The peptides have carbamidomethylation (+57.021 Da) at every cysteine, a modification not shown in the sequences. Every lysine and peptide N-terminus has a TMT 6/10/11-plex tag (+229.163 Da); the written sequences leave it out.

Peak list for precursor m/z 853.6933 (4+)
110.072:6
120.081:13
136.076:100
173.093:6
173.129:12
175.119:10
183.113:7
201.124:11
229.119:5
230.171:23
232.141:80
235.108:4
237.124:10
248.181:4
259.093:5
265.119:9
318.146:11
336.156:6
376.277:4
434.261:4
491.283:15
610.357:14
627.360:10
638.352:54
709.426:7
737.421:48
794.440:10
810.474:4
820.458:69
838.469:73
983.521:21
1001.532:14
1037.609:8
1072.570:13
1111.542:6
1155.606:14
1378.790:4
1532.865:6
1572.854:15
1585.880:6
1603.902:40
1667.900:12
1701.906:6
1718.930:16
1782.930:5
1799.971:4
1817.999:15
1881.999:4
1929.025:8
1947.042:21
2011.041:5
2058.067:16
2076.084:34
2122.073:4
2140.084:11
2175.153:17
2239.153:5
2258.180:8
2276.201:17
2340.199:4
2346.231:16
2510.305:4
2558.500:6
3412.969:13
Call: GFGFVTYATVEEVDAAM(+15.99)NARPHKVDGR (99%)
Molecular formula: C145[13C]8H237N39[15N]2O45S; Theoretical neutral mass: 3410.7447 Da; Explained intensity: 87%; Precursor neutral mass: 3410.744 Da
Labelled peaks: 136.08 immonium Y, 232.14 y2, 838.47 b6, 820.46 b6-H2O, 638.35 b4, 737.42 b5, 1603.90 y13-CH4SO, 2076.08 y17-CH4SO, 230.17 intact tag, 983.52 b7-H2O, 1947.04 y16-CH4SO, 2175.15 y18-CH4SO, 2276.20 y19-CH4SO, 1718.93 y14-CH4SO, 491.28 b3, 1818.00 y15-CH4SO, 1001.53 b7, 610.36 a4, 1155.61 b9-H2O, 120.08 immonium F, 1072.57 b8, 1667.90 y13, 173.13 int(VT-CO), 318.15 int(TYA-H2O), 2140.08 y17, 201.12 int(VT), 237.12 int(TY-CO), 175.12 y1, 265.12 int(TY), 1037.61 y7, 709.43 a5, 183.11 int(VT-H2O), 1532.87 y12-CH4SO, 110.07 immonium H, 173.09 int(AT), 336.16 int(TYA), 2011.04 y16, 259.09 int(EE), 2239.15 y18, 1782.93 y14, 229.12 int(VE), 2122.07 y17-H2O, 1882.00 y15, 2510.31 y21-CH4SO, 1378.79 y10, 434.26 b2, 235.11 int(YA), 2340.20 y19, 810.47 a6

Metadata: The biological source of the sample is Homo sapiens. Protein cleavage by trypsin. MS instrument: Q Exactive HF-X. These are deconvoluted peaks, so an ion of higher charge, the precursor included, can appear at its 1+ m/z.